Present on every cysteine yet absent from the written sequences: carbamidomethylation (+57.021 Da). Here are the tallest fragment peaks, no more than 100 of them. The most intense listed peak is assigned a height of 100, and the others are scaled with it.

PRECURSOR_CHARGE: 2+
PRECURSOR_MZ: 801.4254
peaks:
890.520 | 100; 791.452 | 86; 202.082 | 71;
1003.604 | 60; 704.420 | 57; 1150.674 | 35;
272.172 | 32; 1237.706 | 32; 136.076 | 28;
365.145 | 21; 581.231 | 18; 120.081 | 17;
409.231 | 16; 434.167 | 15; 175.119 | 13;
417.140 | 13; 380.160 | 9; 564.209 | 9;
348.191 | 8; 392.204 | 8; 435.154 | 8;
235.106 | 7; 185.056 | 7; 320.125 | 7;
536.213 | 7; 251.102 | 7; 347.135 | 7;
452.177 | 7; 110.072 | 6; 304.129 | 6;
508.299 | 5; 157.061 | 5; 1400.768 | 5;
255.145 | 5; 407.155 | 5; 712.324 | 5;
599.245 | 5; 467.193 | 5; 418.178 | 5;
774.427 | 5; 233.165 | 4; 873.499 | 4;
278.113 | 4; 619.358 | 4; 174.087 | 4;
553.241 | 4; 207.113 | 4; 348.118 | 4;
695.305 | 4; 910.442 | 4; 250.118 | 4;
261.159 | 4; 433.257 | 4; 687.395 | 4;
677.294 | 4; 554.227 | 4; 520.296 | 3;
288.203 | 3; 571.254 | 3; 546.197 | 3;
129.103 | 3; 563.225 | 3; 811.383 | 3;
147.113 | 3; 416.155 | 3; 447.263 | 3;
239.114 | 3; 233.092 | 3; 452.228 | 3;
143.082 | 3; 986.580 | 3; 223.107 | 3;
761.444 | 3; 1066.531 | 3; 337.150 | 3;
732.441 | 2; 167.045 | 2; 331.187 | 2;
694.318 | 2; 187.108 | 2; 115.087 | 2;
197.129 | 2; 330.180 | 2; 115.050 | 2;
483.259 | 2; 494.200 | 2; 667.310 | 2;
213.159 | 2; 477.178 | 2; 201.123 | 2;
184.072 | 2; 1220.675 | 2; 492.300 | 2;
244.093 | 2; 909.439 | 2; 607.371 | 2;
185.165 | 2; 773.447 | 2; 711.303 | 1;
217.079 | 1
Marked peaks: {"y1+": 175.119, "y2+": 272.172, "y3+": 409.231, "y4+": 508.299, "y5+": 607.371, "y6+": 704.420, "y7+": 791.452, "y8+": 890.520, "y9+": 1003.604, "y10+": 1150.674, "y11+": 1237.706, "y11++": 619.358, "y12+": 1400.768, "b2+": 202.082, "b3+": 365.145, "b4+": 452.177, "b5+": 599.245, "b6+": 712.324, "y2-NH3+": 255.145, "y3-NH3+": 392.204, "y6-NH3+": 687.395, "y7-H2O+": 773.447, "y7-NH3+": 774.427, "y8-NH3+": 873.499, "y9-NH3+": 986.580, "y11-NH3+": 1220.675, "b2-H2O+": 184.072, "b2-NH3+": 185.056, "b3-H2O+": 347.135, "b3-NH3+": 348.118, "b4-H2O+": 434.167, "b4-NH3+": 435.154, "b5-H2O+": 581.231, "b6-H2O+": 694.318, "b6-NH3+": 695.305, "a2+": 174.087, "a3+": 337.150, "a5+": 571.254, "IV-CO internal": 185.165, "VS internal": 187.108, "PV internal": 197.129, "SF-CO internal": 207.113, "IV internal": 213.159, "YS-CO internal": 223.107, "YS-H2O internal": 233.092, "FI-CO internal": 233.165, "SF internal": 235.106, "NY-CO internal": 250.118, "YS internal": 251.102, "FI internal": 261.159, "NY internal": 278.113, "SFI-H2O internal": 330.180, "SFI internal": 348.191, "PVVH internal": 433.257, "SFIV internal": 447.263, "Imm-H": 110.072, "Imm-F": 120.081, "Imm-Y": 136.076}
Candidates, best first:
#1 SNYSFIVSPVVHPR	confident, 99%
Elemental formula: C74H112N20O20
Theoretical neutral mass: 1600.8362 Da
Error: +0.0 ppm
Share of listed intensity explained: 83%
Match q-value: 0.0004
Stretches of unproven order: S1-N2

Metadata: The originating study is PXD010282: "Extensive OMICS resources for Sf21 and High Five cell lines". The study covers Spodoptera frugiperda and Trichoplusia ni. Conditions of this sample: strain: Sf21; material: cells; extract: tryptic peptides, high pH reversed-phase prefractionated; method: MaxQuant Andromeda peak list, HCD FTMS. Cleavage enzyme: trypsin. Charge deconvolution was applied to those fragments whose charge was readable.